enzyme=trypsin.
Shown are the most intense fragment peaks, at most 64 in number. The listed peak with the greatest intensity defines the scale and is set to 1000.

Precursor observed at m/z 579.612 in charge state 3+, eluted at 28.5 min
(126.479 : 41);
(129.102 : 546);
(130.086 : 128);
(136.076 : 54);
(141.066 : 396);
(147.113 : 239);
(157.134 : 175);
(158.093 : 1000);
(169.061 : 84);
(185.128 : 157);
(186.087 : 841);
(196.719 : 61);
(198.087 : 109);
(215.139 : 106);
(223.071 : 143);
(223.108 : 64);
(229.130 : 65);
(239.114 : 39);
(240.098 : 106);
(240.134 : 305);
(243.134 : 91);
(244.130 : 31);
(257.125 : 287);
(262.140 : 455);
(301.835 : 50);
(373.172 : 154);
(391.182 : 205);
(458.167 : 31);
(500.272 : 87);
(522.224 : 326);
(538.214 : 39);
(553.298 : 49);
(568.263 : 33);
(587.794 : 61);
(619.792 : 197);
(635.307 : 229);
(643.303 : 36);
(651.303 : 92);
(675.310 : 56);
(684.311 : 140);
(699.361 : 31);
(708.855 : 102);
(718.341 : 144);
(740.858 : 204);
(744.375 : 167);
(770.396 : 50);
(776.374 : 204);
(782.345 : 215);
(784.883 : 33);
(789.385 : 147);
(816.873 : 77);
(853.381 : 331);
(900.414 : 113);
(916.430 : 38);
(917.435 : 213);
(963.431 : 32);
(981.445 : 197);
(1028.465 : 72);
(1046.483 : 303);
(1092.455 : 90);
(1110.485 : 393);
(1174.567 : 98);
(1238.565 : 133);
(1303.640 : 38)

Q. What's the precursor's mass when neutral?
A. 1735.814 Da, obtained as 3 × (m/z − 1.00728).

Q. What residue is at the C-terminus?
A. Lysine (K)

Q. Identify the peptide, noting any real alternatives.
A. NAALEKEQAM[Oxidation]IMEDK
Match confidence: highly likely
Alternatives: none

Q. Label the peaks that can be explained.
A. 158.093: a2, 186.087: b2, 129.102: y1-18, 262.140: y2, 1110.485: y9, 853.381: y7, 522.224: y4, 1046.483: y9-64, 257.125: b3, 147.113: y1, 635.307: y5, 782.345: y6, 917.435: y8-64, 391.182: y3, 776.374: y13^2+, 740.858: y12^2+, 619.792: y10^2+, 981.445: y8, 157.134: int AL-28, 744.375: y13-64^2+, 185.128: int AL, 373.172: y3-18, 789.385: y7-64, 718.341: y6-64, 684.311: y11^2+, 1238.565: y10, 130.086: y1-17, 215.139: int LE-28, 240.098: b3-17, 708.855: y12-64^2+, 243.134: int LE, 500.272: int LEKE, 169.061: b2-17, 229.130: a3, 587.794: y10-64^2+, 675.310: y11-18^2+, 239.114: b3-18, 963.431: y8-18, 244.130: y2-18